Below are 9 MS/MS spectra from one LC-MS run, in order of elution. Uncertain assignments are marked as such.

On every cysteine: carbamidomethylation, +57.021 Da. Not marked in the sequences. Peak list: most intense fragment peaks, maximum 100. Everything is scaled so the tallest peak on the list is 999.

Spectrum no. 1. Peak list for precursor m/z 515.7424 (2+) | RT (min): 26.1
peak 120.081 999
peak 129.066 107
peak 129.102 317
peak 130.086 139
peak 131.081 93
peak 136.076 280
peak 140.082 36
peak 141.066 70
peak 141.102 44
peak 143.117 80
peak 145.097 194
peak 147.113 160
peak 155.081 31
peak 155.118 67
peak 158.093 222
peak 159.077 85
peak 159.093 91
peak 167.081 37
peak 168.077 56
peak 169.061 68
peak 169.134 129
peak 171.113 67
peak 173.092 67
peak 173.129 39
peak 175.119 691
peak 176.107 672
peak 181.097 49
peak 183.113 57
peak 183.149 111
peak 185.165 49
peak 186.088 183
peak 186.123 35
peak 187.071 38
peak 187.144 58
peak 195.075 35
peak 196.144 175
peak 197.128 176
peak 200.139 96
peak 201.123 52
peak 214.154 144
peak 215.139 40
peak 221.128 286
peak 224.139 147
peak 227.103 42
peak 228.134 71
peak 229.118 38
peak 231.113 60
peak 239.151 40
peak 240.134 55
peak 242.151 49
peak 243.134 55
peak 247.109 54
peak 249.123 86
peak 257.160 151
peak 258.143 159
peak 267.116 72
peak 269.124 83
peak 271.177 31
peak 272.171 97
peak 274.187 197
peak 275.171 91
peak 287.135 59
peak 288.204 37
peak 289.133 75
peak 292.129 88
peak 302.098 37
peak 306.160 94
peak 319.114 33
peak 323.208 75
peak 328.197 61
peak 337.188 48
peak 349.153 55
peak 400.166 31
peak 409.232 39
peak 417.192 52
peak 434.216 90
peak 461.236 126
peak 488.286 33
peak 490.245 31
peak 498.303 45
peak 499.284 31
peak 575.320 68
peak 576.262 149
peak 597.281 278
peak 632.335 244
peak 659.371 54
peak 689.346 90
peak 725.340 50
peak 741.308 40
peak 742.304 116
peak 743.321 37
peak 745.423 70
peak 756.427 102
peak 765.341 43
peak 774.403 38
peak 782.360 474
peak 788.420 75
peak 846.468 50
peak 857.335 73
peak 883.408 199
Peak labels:
175.12	y1+ +R
306.16	y2+ +M
434.22	y3+ +Q
597.28	y4+ +Y
782.36	y6+ +GQ
883.41	y7+ +T
249.12	b2+ +FT
158.09	y1-NH3+
289.13	y2-NH3+
417.19	y3-NH3+
765.34	y6-NH3+
231.11	b2-H2O+
221.13	a2+
269.12	int(TGQ-H2O)
287.14	int(TGQ)
349.15	int(GQY)
120.08	immonium F
136.08	immonium Y
Proposed sequence: FTGQYQMR
Chance of being right: 99%
Chemical formula: C45H67N13O13S

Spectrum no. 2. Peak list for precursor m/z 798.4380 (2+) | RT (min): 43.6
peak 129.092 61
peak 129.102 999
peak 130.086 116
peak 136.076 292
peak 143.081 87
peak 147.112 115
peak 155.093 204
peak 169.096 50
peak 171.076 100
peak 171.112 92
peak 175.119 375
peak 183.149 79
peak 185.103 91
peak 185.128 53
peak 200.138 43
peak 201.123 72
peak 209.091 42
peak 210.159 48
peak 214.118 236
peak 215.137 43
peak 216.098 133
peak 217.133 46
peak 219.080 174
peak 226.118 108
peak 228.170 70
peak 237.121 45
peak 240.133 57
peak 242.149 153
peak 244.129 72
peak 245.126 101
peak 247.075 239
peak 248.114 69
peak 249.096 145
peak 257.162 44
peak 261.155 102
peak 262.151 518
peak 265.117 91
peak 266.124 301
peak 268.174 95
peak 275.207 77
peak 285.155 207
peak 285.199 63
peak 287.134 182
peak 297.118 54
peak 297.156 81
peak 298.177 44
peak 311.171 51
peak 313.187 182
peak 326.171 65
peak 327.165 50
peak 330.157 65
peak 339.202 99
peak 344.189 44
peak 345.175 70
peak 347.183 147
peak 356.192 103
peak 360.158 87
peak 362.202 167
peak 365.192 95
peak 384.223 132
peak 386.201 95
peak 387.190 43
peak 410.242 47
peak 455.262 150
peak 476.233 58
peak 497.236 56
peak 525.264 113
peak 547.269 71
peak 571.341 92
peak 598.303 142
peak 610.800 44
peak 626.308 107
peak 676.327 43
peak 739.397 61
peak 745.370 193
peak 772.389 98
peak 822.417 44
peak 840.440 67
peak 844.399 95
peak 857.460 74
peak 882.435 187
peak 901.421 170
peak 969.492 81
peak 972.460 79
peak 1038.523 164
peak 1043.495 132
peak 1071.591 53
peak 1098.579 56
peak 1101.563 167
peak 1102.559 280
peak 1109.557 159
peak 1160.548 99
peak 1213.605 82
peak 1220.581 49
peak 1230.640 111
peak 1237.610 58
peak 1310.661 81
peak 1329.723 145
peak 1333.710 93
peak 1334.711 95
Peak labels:
147.11	y1+ +K
261.16	y2+ +N
362.20	y3+ +T
525.26	y4+ +Y
626.31	y5+ +T
739.40	y6+ +L
840.44	y7+ +T
969.49	y8+ +E
228.17	b2+ +KV
857.46	b8+
1071.59	b10+ +LT
129.10	y1-H2O+
130.09	y1-NH3+
244.13	y2-NH3+
344.19	y3-H2O+
345.18	y3-NH3+
210.16	b2-H2O+
298.18	b3-NH3+
136.08	immonium Y
Proposed sequence: KVSQALETLTYTNK
Chance of being right: 90%
Chemical formula: C70H118N18O24
Likely interfering peptide: DMLQAGVHFGHQTR [z=2] - y1+ 175.12, b2+ 247.08, b3+ 360.16, y5+ 598.30, y6+ 745.37, y7+ 882.44, y9+ 1038.52, y10+ 1109.56, y11+ 1237.61

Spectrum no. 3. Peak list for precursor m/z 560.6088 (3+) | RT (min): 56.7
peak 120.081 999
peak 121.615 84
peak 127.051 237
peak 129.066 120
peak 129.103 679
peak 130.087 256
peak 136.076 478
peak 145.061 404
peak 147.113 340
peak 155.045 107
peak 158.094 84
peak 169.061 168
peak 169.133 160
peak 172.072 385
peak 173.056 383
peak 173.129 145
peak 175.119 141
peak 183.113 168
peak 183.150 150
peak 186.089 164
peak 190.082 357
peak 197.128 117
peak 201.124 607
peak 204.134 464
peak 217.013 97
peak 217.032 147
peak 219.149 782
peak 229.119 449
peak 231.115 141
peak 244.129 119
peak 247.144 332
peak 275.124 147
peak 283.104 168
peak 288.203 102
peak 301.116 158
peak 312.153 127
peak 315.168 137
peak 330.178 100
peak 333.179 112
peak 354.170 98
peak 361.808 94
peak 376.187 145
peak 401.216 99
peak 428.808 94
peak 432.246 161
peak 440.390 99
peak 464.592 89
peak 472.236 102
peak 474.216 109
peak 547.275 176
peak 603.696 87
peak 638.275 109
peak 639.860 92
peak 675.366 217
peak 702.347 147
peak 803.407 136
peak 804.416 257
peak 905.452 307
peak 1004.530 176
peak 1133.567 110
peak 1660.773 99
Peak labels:
147.11	y1+ +K
204.13	y2+ +G
333.18	y3+ +E
432.25	y4+ +V
547.28	y5+ +D
675.37	y6+ +K
804.42	y7+ +E
905.45	y8+ +T
1004.53	y9+ +V
173.06	b2+ +DG
301.12	b3+ +Q
1133.57	b10+
129.10	y1-H2O+
130.09	y1-NH3+
315.17	y3-H2O+
155.05	b2-H2O+
283.10	b3-H2O+
145.06	a2+
376.19	int(FVE)
120.08	immonium F
Proposed sequence: DGQFVEVTEKDVEGK
Chance of being right: 99%
Chemical formula: C72H114N18O28

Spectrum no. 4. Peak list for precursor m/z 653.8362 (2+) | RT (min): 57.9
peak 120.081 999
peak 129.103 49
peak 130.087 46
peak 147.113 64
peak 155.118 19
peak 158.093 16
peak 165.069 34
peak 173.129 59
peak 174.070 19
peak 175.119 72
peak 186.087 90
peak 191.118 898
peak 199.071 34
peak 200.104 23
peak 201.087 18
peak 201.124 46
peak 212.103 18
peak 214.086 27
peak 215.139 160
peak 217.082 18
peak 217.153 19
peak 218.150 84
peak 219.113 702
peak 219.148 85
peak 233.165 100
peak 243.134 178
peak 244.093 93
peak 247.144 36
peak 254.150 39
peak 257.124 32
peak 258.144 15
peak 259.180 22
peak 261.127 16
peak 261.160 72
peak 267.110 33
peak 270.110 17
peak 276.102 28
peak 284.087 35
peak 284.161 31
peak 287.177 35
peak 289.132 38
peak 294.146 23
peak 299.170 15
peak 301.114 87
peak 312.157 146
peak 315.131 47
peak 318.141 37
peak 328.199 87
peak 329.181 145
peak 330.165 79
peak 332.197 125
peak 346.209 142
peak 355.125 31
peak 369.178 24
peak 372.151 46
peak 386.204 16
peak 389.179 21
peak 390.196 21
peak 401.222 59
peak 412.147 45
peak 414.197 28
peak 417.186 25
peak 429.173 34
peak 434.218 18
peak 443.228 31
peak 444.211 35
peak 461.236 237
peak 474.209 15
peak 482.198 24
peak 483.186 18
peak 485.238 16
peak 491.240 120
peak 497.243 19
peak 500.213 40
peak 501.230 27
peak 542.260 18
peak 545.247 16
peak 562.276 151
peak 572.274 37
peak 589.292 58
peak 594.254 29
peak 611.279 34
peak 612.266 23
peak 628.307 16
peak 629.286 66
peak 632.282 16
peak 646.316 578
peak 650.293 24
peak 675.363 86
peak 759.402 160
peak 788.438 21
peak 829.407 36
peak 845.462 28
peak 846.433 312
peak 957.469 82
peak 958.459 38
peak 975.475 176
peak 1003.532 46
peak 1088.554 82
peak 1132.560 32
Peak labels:
147.11	y1+ +K
218.15	y2+ +A
346.21	y3+ +Q
589.29	y5+ +QD
646.32	y6+ +G
759.40	y7+ +I
975.48	y9+ +ES
1088.55	y10+ +L
219.11	b2+ +AF
332.20	b3+ +L
461.24	b4+ +E
846.43	b8+
129.10	y1-H2O+
130.09	y1-NH3+
201.12	y2-NH3+
328.20	y3-H2O+
329.18	y3-NH3+
444.21	y4-NH3+
628.31	y6-H2O+
629.29	y6-NH3+
957.47	y9-H2O+
443.23	b4-H2O+
829.41	b8-NH3+
191.12	a2+
158.09	int(GQ-CO)
186.09	int(GQ)
199.07	int(ES-H2O)
200.10	int(QA)
215.14	int(LE-CO)
217.08	int(ES)
233.17	int(FL-CO)
243.13	int(LE)
244.09	int(QD)
258.14	int(SIG)
261.16	int(FL)
299.17	int(IGQ)
301.11	int(GQD)
312.16	int(LES-H2O)
315.13	int(DQA)
330.17	int(LES)
372.15	int(QDQ)
386.20	int(SIGQ)
414.20	int(IGQD)
429.17	int(GQDQ)
120.08	immonium F
Proposed sequence: AFLESIGQDQAK
Chance of being right: 99%
Chemical formula: C57H91N15O20
Likely interfering peptide: VFM[+15.9949]QPAHEGTGIIAGGAMR [z=3] - y1+ 175.12, b2+ 247.14, y4+ 434.22, y5+ 491.24, y6+ 562.28, y7+ 675.36, y9+ 845.46, y11+ 1003.53

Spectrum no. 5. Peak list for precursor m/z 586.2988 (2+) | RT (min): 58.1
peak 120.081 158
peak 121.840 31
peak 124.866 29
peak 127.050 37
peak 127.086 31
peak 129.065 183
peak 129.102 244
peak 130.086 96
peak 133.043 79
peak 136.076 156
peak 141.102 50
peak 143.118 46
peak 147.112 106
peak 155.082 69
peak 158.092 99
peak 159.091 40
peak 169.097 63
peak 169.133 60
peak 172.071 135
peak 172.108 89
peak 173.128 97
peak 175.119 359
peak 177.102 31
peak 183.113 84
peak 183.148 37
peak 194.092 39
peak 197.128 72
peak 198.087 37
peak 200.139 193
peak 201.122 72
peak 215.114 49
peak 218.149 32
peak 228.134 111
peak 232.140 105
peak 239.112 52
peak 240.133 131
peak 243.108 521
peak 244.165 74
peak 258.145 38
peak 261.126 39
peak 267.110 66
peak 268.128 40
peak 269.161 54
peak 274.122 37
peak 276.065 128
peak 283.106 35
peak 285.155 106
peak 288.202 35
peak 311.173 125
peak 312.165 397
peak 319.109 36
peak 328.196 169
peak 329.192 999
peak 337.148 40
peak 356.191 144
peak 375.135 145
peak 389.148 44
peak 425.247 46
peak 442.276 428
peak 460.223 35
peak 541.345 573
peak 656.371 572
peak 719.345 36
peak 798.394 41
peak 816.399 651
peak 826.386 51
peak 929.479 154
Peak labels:
175.12	y1+ +R
232.14	y2+ +G
329.19	y3+ +P
442.28	y4+ +L
541.35	y5+ +V
656.37	y6+ +D
816.40	y7+ +C
929.48	y8+ +L
129.07	b2+ +AG
243.11	b3+ +N
356.19	b4+ +L
158.09	y1-NH3+
312.17	y3-NH3+
425.25	y4-NH3+
798.39	y7-H2O+
215.11	a3+
328.20	a4+
127.09	int(PG-CO)
155.08	int(PG)
172.07	int(GN)
200.14	int(NL-CO)
228.13	int(NL)
274.12	int(LC)
276.07	int(CD)
285.16	int(GNL)
375.14	int(CDV)
389.15	int(LCD)
133.04	immonium C(cam)
Proposed sequence: AGNLCDVLPGR
Chance of being right: 99%
Chemical formula: C48H82N16O16S

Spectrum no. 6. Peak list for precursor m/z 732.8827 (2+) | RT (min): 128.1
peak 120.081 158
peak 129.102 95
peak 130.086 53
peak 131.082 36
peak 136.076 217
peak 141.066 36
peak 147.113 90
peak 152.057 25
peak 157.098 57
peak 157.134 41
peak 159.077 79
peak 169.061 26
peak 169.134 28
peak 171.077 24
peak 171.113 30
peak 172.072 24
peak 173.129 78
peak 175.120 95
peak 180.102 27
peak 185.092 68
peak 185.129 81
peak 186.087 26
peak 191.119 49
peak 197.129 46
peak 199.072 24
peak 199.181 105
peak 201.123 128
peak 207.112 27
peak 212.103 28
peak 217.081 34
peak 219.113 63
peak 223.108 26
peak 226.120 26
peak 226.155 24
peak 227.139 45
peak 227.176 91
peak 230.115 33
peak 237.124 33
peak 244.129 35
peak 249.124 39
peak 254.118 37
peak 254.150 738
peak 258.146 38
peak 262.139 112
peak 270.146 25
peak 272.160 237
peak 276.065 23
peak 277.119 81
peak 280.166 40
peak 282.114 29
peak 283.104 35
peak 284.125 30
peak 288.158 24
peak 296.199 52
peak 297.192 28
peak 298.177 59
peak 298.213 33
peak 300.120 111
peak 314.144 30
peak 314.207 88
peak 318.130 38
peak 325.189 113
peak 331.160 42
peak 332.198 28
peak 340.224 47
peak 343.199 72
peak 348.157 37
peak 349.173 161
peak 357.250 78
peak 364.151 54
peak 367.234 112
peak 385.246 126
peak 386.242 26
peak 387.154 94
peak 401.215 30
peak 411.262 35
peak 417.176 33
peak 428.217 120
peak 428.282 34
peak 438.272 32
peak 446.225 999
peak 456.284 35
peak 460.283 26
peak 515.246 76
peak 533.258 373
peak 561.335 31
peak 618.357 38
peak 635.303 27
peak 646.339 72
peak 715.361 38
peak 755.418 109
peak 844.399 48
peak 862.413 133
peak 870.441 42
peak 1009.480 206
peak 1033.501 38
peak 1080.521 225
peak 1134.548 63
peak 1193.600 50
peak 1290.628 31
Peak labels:
147.11	y1+ +K
262.14	y2+ +D
349.17	y3+ +S
446.23	y4+ +P
533.26	y5+ +S
646.34	y6+ +L
862.41	y8+ +ES
1009.48	y9+ +F
1080.52	y10+ +A
1193.60	y11+ +L
159.08	b2+ +AS
272.16	b3+ +L
385.25	b4+ +L
456.28	b5+ +A
129.10	y1-H2O+
130.09	y1-NH3+
244.13	y2-H2O+
331.16	y3-H2O+
428.22	y4-H2O+
515.25	y5-H2O+
715.36	y7-H2O+
844.40	y8-H2O+
141.07	b2-H2O+
254.15	b3-H2O+
367.23	b4-H2O+
438.27	b5-H2O+
131.08	a2+
357.25	a4+
157.10	int(SP-CO)
157.13	int(LA-CO)
173.13	int(SL-CO)
185.09	int(SP)
185.13	int(LA)
191.12	int(AF-CO)
199.07	int(ES-H2O)
199.18	int(LL-CO)
201.12	int(SL)
217.08	int(ES)
219.11	int(AF)
227.18	int(LL)
249.12	int(FE-CO)
270.15	int(SLS-H2O)
277.12	int(FE)
280.17	int(LSP-H2O)
288.16	int(SLS)
296.20	int(SLL-H2O)
298.18	int(LSP)
298.21	int(LLA)
300.12	int(PSD)
314.21	int(SLL)
332.20	int(LAF)
348.16	int(AFE)
364.15	int(FES)
387.15	int(SPSD)
120.08	immonium F
Proposed sequence: ASLLAFESLSPSDK
Chance of being right: 99%
Chemical formula: C65H105N15O23

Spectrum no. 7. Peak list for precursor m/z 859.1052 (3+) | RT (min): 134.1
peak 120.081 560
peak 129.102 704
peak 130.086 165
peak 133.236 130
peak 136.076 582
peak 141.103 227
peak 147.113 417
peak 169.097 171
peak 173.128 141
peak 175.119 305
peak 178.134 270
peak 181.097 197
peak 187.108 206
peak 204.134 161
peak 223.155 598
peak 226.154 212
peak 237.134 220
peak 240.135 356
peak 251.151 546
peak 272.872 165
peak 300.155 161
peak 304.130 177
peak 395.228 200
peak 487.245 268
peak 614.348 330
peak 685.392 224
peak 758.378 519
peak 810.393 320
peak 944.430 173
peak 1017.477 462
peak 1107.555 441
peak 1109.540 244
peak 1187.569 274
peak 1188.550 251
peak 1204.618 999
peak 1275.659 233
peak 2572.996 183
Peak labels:
175.12	y1+ +R
810.39	y6+
1107.56	y9+ +PTV
1204.62	y10+ +P
1275.66	y11+ +A
614.35	b6+
685.39	b7+ +A
1017.48	b10+ +GCD
1187.57	b12+ +VA
240.14	b2-H2O+
395.23	int(PPTV)
136.08	immonium Y
Proposed sequence: KEISGVAGCDVAIAPPTVYLCQAR
Chance of being right: 90%
Chemical formula: C111H183N31O35S2

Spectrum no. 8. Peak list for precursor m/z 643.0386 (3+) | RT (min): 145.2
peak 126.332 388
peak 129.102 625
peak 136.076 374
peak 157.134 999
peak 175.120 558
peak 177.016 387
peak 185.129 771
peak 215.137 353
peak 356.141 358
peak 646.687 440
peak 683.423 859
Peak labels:
175.12	y1+ +R
683.42	y6+
185.13	b2+ +AL
157.13	a2+
Proposed sequence: ALELGAVDFVTKPQLGLR
Chance of being right: 60%

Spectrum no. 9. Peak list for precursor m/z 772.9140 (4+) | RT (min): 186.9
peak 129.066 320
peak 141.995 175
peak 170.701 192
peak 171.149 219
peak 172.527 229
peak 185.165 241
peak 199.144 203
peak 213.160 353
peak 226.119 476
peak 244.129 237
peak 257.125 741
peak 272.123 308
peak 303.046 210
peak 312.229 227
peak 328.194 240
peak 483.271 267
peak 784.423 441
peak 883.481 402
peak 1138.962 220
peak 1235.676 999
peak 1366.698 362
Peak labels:
483.27	y4+
1235.68	y11+
129.07	b2+ +GA
257.13	b3+ +Q
784.42	b8+
883.48	b9+ +V
171.15	int(VV-CO)
185.17	int(IV-CO)
199.14	int(VV)
213.16	int(IV)
226.12	int(PQ)
272.12	int(DGV)
312.23	int(IVV)
Proposed sequence: GAQVTDIVVLVVAADDGVMPQTIEAIQHAK
Chance of being right: 60%

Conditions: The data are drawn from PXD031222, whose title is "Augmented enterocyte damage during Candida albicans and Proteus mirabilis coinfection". The study's record names Candida albicans and Proteus mirabilis HI4320. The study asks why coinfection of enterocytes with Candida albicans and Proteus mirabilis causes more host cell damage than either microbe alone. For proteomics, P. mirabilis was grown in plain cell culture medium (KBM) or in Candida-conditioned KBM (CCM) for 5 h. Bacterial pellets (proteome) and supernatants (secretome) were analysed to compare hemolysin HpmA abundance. Sample conditions: strain: HI4320; medium: KBM cell culture medium; treatment: none (unconditioned medium); time: 5 h. Proteins were digested with trypsin. Data were collected on Q Exactive HF.